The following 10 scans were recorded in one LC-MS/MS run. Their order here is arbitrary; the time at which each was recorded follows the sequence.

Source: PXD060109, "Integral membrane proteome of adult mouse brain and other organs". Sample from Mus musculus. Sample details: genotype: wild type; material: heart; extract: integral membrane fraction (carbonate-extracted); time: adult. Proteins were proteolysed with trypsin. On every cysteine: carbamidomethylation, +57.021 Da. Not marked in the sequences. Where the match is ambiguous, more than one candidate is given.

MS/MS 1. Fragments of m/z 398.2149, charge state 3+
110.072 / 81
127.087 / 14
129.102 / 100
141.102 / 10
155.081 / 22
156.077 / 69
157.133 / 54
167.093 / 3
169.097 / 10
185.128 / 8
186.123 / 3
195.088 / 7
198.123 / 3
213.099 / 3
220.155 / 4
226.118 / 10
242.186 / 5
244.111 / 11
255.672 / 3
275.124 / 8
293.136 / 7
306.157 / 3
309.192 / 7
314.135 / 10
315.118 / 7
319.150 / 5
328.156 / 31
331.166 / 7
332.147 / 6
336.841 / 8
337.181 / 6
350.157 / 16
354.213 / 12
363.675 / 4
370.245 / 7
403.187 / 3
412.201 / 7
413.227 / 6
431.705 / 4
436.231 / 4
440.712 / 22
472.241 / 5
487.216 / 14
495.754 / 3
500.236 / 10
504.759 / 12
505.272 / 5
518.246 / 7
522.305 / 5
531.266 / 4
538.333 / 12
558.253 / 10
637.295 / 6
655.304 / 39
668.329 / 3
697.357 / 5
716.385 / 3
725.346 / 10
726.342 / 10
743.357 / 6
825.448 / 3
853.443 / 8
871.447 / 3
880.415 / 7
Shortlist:
1) ALKGPAPAHGHH - 99%
Identified fragments: 110.07 is Imm-H, 156.08 is y_1, 157.13 is a_2, 655.30 is y_6, 328.16 is y_6^2, 155.08 is internal GP, 440.71 is y_9^2, 350.16 is y_3, 487.22 is y_4, 127.09 is internal GP-CO, 354.21 is internal KGPA, 538.33 is b_6, 504.76 is y_10^2, 244.11 is y_4^2, 500.24 is internal PAHGH, 226.12 is internal GPA, 141.10 is internal PA-CO, 726.34 is y_7, 169.10 is internal PA, 558.25 is y_5, 275.12 is y_2-H2O, 336.84 is y_10^3, 185.13 is b_2, 880.42 is y_9, 309.19 is b_7-H2O^2, 412.20 is y_8^2, 195.09 is internal HG, 370.25 is b_4, 293.14 is y_2, 332.15 is y_3-H2O, 242.19 is internal LK, 363.68 is y_7^2, 531.27 is internal PAPAHG, 186.12 is internal KG, 167.09 is internal HG-CO, 306.16 is internal PAH
Eluted at 14.0 min

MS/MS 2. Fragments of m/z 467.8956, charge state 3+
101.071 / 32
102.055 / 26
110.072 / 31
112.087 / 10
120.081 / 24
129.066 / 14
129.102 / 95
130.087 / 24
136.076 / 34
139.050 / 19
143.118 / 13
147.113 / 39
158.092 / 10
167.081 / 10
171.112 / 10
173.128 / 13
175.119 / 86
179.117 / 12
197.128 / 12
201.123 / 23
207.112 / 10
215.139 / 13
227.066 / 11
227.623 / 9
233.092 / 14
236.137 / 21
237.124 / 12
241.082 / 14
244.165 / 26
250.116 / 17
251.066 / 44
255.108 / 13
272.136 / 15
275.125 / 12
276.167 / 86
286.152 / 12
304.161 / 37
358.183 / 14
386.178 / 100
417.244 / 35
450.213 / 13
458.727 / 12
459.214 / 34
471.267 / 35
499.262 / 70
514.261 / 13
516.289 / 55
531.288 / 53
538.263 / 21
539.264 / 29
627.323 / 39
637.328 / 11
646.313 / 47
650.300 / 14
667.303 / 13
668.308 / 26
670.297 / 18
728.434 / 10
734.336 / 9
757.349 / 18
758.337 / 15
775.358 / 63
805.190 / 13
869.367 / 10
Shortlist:
1) DRNLQEDNLER - 99%
Identified fragments: 386.18 is b_3, 175.12 is y_1, 499.26 is b_4, 775.36 is y_6, 531.29 is y_4, 646.31 is y_5, 627.32 is b_5, 304.16 is y_2, 417.24 is y_3, 471.27 is a_4, 101.07 is Imm-Q, 102.06 is Imm-E, 757.35 is y_6-H2O, 272.14 is b_2, 758.34 is y_6-NH3, 358.18 is a_3, 255.11 is b_2-NH3, 514.26 is y_4-NH3, 286.15 is y_2-H2O, 112.09 is Imm-R-NH3, 158.09 is y_1-NH3
Eluted at 42.1 min

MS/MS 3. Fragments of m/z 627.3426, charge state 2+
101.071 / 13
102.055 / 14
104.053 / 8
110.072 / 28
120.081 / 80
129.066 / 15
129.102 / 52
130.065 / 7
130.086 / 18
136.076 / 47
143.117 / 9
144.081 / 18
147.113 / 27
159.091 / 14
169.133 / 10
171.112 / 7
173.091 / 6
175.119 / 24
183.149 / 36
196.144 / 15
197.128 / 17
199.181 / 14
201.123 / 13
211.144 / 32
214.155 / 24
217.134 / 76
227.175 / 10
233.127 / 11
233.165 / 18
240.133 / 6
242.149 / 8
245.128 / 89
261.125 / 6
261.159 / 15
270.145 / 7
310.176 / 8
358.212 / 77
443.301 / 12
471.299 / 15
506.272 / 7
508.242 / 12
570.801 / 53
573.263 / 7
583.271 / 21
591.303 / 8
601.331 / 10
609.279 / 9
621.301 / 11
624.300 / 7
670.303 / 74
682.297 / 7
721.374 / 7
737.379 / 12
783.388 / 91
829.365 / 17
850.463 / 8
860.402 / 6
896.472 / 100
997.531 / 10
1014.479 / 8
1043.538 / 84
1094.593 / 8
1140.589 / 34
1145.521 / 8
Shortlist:
1) LPGQACRIPNK - 99%
Identified fragments: 896.47 is b_8, 783.39 is b_7, 1043.54 is y_9, 358.21 is y_3, 570.80 is y_10^2, 129.10 is y_1-H2O, 183.15 is a_2, 1140.59 is y_10, 211.14 is b_2, 147.11 is y_1, 130.09 is y_1-NH3, 261.16 is y_2, 471.30 is y_4, 101.07 is Imm-Q, 609.28 is b_6-H2O
Eluted at 113.0 min

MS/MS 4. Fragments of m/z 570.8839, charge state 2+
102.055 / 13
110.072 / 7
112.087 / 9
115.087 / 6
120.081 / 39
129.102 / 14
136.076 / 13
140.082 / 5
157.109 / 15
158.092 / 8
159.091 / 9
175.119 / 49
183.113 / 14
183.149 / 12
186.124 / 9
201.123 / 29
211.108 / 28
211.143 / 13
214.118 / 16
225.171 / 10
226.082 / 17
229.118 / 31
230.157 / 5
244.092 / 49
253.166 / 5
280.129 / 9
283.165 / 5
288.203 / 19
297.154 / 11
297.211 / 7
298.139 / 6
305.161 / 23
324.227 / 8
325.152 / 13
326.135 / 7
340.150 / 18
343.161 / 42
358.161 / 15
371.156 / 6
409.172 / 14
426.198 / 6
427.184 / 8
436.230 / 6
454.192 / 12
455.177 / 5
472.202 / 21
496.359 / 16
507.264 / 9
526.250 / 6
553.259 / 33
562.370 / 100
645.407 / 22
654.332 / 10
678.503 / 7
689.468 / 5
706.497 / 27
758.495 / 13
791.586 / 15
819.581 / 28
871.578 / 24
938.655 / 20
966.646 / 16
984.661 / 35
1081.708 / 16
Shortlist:
1) RLILPLIFR - 99%
Identified fragments: 562.37 is precursor-NH3^2, 175.12 is y_1, 120.08 is Imm-F, 984.66 is y_8, 819.58 is b_7, 706.50 is b_6, 871.58 is y_7, 305.16 is y_2-NH3, 645.41 is y_5, 938.66 is a_8, 288.20 is b_5-H2O^2, 966.65 is b_8, 496.36 is b_4, 791.59 is a_7, 157.11 is y_1-H2O, 211.14 is internal LP, 758.50 is y_6, 183.15 is internal LP-CO, 112.09 is Imm-R-NH3, 158.09 is y_1-NH3, 324.23 is internal ILP, 678.50 is a_6, 297.21 is b_5^2, 253.17 is b_2-NH3, 689.47 is b_6-NH3
Eluted at 122.1 min

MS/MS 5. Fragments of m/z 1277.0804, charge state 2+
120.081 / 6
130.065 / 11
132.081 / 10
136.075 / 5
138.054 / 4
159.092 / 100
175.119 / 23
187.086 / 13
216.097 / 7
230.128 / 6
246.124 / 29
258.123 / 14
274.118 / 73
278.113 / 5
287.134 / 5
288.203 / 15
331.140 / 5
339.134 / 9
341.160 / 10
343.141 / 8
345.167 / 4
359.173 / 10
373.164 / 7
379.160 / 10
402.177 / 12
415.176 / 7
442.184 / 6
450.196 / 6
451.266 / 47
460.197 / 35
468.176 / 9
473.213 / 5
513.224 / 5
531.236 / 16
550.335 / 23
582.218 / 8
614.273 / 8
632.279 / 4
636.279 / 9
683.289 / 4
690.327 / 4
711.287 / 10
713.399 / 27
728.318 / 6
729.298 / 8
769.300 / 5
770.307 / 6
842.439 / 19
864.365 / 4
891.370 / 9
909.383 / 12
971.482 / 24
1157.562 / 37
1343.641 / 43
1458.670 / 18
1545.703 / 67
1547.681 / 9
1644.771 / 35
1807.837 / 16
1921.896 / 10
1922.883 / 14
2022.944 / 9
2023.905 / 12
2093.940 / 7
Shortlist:
1) SWWATNYVSDWWEEYVYLR - 99%
Identified fragments: 159.09 is Imm-W, 274.12 is b_2, 1545.70 is y_11, 451.27 is y_3, 1343.64 is y_9, 1157.56 is y_8, 460.20 is b_3, 1644.77 is y_12, 246.12 is a_2, 713.40 is y_5, 971.48 is y_7, 175.12 is y_1, 550.34 is y_4, 842.44 is y_6, 1458.67 is y_10, 1807.84 is y_13, 531.24 is b_4, 288.20 is y_2, 258.12 is internal WA, 909.38 is b_7, 379.16 is internal TNY, 341.16 is internal WAT-H2O, 359.17 is internal WAT, 891.37 is b_7-H2O, 729.30 is b_6-NH3, 614.27 is b_5-H2O, 373.16 is internal WW, 216.10 is internal TN, 450.20 is internal ATNY, 230.13 is internal WA-CO, 728.32 is b_6-H2O, 442.18 is b_3-H2O, 473.21 is internal WATN, 136.08 is Imm-Y, 278.11 is internal NY, 513.22 is b_4-H2O, 287.13 is internal ATN, 632.28 is b_5
Eluted at 143.6 min

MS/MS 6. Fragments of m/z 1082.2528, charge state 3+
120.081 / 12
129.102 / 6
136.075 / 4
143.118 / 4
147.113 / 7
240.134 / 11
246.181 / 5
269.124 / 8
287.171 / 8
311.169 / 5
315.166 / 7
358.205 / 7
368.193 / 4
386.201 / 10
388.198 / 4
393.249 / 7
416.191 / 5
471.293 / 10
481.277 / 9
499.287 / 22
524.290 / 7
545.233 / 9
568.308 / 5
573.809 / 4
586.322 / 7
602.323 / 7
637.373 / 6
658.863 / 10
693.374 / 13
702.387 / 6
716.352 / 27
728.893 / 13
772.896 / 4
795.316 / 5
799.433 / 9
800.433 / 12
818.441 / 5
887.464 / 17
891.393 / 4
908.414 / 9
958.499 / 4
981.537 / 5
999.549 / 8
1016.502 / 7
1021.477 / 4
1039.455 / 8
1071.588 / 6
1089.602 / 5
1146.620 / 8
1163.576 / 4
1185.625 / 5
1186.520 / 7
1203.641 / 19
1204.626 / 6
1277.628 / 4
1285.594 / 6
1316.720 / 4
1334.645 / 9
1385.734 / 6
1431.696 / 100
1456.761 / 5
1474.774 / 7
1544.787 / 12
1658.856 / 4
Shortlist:
1) GSGIALSGGVSLFGLSALLLPGNFESYLMFVK - 99%
Identified fragments: 1431.70 is y_12, 716.35 is y_12^2, 499.29 is b_6, 1203.64 is b_14, 887.46 is y_7, 120.08 is Imm-F, 800.43 is y_6, 1544.79 is y_13, 386.20 is b_5, 471.29 is a_6, 545.23 is internal PGNFE, 799.43 is b_10, 481.28 is b_6-H2O, 1334.65 is y_11, 999.55 is b_12, 1146.62 is b_13, 287.17 is a_4, 269.12 is internal PGN, 1016.50 is y_8, 358.21 is a_5, 524.29 is y_4, 315.17 is b_4, 393.25 is y_3, 1474.77 is b_17, 586.32 is b_7, 147.11 is y_1, 637.37 is y_5, 129.10 is y_1-H2O, 1385.73 is b_16-H2O, 1456.76 is b_17-H2O, 246.18 is y_2, 1185.63 is b_14-H2O, 416.19 is internal PGNF, 568.31 is b_7-H2O, 981.54 is b_12-H2O, 1316.72 is b_15, 1277.63 is y_10, 1163.58 is y_9, 368.19 is b_5-H2O, 772.90 is y_13^2, 136.08 is Imm-Y
Eluted at 151.6 min

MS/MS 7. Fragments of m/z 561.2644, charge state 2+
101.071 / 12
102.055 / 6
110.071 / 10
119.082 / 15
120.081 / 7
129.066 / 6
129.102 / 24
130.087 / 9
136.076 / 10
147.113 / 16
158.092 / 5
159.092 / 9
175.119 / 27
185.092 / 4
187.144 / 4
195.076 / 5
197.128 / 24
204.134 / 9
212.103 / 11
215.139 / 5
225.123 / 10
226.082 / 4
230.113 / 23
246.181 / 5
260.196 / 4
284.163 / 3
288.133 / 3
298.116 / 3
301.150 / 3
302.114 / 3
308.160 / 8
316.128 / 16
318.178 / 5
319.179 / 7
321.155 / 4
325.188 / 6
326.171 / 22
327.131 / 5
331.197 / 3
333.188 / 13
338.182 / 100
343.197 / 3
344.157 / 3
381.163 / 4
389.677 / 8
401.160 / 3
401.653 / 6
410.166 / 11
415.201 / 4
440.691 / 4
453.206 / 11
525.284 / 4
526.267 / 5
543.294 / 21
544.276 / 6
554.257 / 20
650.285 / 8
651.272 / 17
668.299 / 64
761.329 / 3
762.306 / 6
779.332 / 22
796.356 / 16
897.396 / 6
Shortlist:
1) [Gln->pyro-Glu]-QITQNTDYR - 99%
Identified fragments: 338.18 is y_2, 668.30 is y_5, 175.12 is y_1, 197.13 is a_2, 230.11 is internal TQ, 779.33 is y_6-NH3, 326.17 is b_3, 554.26 is y_4, 651.27 is y_5-NH3, 796.36 is y_6, 101.07 is Imm-Q, 453.21 is y_3, 212.10 is internal TQ-H2O, 136.08 is Imm-Y, 225.12 is b_2, 308.16 is b_3-H2O, 389.68 is y_6-H2O^2, 650.29 is y_5-H2O, 325.19 is internal ITQ-H2O, 897.40 is y_7, 215.14 is internal IT, 158.09 is y_1-NH3, 321.16 is y_2-NH3, 440.69 is y_7-NH3^2, 187.14 is internal IT-CO, 344.16 is internal TQN, 343.20 is internal ITQ
Eluted at 56.2 min

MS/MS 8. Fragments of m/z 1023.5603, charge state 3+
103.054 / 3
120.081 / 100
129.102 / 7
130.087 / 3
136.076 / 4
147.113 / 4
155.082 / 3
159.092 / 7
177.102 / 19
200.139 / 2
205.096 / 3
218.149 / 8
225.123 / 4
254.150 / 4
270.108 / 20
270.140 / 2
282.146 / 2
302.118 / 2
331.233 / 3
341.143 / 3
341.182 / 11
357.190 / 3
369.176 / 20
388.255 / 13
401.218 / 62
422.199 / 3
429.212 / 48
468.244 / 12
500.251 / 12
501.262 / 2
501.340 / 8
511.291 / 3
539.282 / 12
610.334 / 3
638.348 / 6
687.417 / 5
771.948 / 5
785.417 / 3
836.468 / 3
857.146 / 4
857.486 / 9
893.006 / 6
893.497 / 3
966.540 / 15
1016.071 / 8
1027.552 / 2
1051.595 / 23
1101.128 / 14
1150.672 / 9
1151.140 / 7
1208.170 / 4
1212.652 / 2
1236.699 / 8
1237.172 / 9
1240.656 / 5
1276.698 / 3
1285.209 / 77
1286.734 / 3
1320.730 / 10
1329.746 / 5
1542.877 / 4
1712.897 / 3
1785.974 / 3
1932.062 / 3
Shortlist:
1) [Gln->pyro-Glu]-QLGFAPGDVVAVFLEGRPEFVGLWLGLAK - 99%
Identified fragments: 120.08 is Imm-F, 1285.21 is y_24^2, 401.22 is a_4, 429.21 is b_4, 1051.60 is y_19^2, 270.11 is internal PGD, 369.18 is internal PGDV, 177.10 is internal GF-CO, 966.54 is y_17^2, 1101.13 is y_20^2, 388.26 is y_4, 468.24 is internal PGDVV, 539.28 is internal PGDVVA, 500.25 is b_5, 1320.73 is y_25^2, 1150.67 is y_21^2, 1236.70 is y_23^2, 218.15 is y_2, 1016.07 is y_18^2, 501.34 is y_5, 159.09 is Imm-W, 129.10 is y_1-H2O, 893.01 is y_16^2, 1329.75 is y_12, 687.42 is y_6, 771.95 is y_14^2, 1208.17 is y_22^2, 254.15 is a_3, 147.11 is y_1, 225.12 is b_2, 1542.88 is y_14, 1932.06 is y_17, 205.10 is internal GF, 155.08 is internal PG, 341.14 is internal APGD, 331.23 is y_3, 1276.70 is y_24-NH3^2, 130.09 is y_1-NH3, 836.47 is y_15^2, 357.19 is internal GLW, 282.15 is b_3, 200.14 is y_2-H2O
Eluted at 152.5 min

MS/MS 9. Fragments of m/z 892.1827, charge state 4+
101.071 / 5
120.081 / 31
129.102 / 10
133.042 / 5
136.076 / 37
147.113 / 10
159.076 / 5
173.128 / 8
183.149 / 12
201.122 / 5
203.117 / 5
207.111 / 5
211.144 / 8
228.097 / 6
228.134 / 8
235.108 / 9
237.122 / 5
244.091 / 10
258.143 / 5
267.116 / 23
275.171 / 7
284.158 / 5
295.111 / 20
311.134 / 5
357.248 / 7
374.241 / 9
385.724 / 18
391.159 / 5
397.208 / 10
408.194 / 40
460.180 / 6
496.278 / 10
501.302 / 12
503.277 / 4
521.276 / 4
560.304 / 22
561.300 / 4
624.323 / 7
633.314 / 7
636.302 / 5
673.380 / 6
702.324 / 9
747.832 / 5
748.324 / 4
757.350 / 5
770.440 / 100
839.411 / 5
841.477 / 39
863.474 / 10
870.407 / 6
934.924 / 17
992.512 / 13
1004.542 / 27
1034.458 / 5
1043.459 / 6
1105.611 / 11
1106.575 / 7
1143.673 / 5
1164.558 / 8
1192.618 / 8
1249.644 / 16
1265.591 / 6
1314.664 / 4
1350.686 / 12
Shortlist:
1) M[Oxidation]FILDKVEGDTCSLNEFSITGSTYAPIGEVQK - 99%
Identified fragments: 770.44 is y_7, 408.19 is b_3, 841.48 is y_8, 136.08 is Imm-Y, 120.08 is Imm-F, 1004.54 is y_9, 267.12 is a_2, 560.30 is y_5, 295.11 is b_2, 385.72 is y_7^2, 934.92 is b_16^2, 1249.64 is y_12, 992.51 is b_8, 1350.69 is y_13, 183.15 is internal PI-CO, 129.10 is y_1-H2O, 863.47 is b_7, 147.11 is y_1, 397.21 is internal PIGE, 496.28 is internal PIGEV, 244.09 is internal NE, 235.11 is internal FS, 374.24 is y_3, 228.13 is internal LN, 211.14 is internal PI, 1192.62 is y_11, 1164.56 is b_10, 173.13 is internal SL-CO, 275.17 is y_2, 633.31 is b_11^2, 870.41 is b_15^2, 1043.46 is b_18-NH3^2, 673.38 is y_6, 1265.59 is b_11, 133.04 is Imm-C(cam), 201.12 is internal SL, 747.83 is b_13-H2O^2, 636.30 is b_5, 159.08 is internal TG, 207.11 is internal FS-CO, 391.16 is internal NEF, 258.14 is y_2-NH3, 101.07 is Imm-Q, 521.28 is b_4, 503.28 is y_4, 748.32 is b_13-NH3^2
Eluted at 130.1 min

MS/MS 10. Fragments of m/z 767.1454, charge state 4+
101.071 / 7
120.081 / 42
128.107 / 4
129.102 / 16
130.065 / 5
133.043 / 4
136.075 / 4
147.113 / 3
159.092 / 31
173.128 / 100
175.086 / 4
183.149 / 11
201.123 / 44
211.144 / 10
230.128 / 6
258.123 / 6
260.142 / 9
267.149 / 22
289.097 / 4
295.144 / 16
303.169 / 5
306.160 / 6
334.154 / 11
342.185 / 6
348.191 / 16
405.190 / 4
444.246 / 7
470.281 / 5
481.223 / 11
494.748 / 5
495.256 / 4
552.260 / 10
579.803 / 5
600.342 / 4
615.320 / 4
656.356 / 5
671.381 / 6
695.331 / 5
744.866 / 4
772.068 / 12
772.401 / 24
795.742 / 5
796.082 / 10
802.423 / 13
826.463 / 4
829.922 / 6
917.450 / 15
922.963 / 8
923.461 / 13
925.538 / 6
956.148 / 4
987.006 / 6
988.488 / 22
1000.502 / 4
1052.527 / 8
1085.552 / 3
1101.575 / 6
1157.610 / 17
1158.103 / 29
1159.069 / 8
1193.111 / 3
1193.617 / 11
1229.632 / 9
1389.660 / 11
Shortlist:
1) TVFFWAPIMKWGLVCAGLADMARPAEK - 99%
Identified fragments: 173.13 is a_2, 201.12 is b_2, 120.08 is Imm-F, 159.09 is Imm-W, 1158.10 is y_21^2 isotope, 772.40 is y_21^3 isotope, 267.15 is internal FF-CO, 988.49 is y_9, 1157.61 is y_21^2, 295.14 is internal FF, 129.10 is y_1-H2O, 348.19 is b_3, 917.45 is y_8, 923.46 is y_17^2 isotope, 802.42 is y_7, 772.07 is y_21^3, 481.22 is internal FFW, 334.15 is internal FW, 183.15 is internal PI-CO, 1389.66 is y_13, 211.14 is internal PI, 552.26 is internal FFWA, 796.08 is y_22^3 isotope, 1229.63 is y_12, 260.14 is internal MK, 922.96 is y_17^2, 1052.53 is y_19^2, 444.25 is y_4, 829.92 is y_16^2, 987.01 is y_18^2, 230.13 is internal WA-CO, 1101.58 is y_10, 671.38 is y_6, 306.16 is internal FW-CO, 342.19 is internal PIM, 258.12 is internal WA, 470.28 is internal PIMK, 695.33 is y_13^2, 795.74 is y_22^3, 579.80 is y_11^2, 656.36 is internal PIMKW, 494.75 is y_9^2, 405.19 is internal FWA, 615.32 is y_12^2, 744.87 is y_14^2, 600.34 is y_5, 133.04 is Imm-C(cam), 289.10 is internal CAG, 495.26 is b_4, 147.11 is y_1, 1193.11 is y_22^2
Eluted at 141.3 min